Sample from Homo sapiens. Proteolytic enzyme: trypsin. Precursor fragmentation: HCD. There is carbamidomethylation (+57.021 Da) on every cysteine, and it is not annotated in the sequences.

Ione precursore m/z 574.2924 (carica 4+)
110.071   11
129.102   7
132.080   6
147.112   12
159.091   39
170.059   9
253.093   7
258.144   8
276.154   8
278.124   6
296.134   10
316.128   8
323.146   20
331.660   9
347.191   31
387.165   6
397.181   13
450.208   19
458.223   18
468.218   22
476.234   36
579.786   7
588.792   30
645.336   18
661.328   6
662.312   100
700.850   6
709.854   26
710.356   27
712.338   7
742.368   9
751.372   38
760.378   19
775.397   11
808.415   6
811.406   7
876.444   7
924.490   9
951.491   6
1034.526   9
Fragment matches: 110.071 (imm. H) | 129.102 (y1-H2O) | 147.112 (y1) | 159.091 (imm. W) | 253.093 (internal HD) | 258.144 (y2-H2O) | 276.154 (y2) | 278.124 (b3-H2O) | 296.134 (b3) | 316.128 (internal WQ(deam)) | 323.146 (y5-NH3++) | 331.660 (y5++) | 347.191 (y3) | 387.165 (internal WQ(deam)A) | 397.181 (b4) | 450.208 (b5-H2O) | 458.223 (y4-H2O) | 468.218 (b5) | 476.234 (y4) | 579.786 (b11-H2O++) | 588.792 (b11++) | 645.336 (b12++) | 662.312 (y5) | 700.850 (b13-H2O++) | 709.854 (b13++) | 710.356 (b13++ 13C) | 712.338 (b7) | 742.368 (y12++) | 751.372 (b14-H2O++) | 760.378 (b14++) | 775.397 (y6) | 811.406 (b8) | 876.444 (y7) | 924.490 (b9)
Proposed peptide: ASHTAPFVIHDIETLWQ(deam)AEK (99%)
PTMs: deamidation on Q17 | Mass error: +1.1 ppm | Explained intensity: 93% | Source protein: Peroxisome proliferator-activated receptor delta (PPARD, Q03181) | Position in protein: 205-224 | Residues the ladder does not order: A1-H3, P6-F7, H10-D11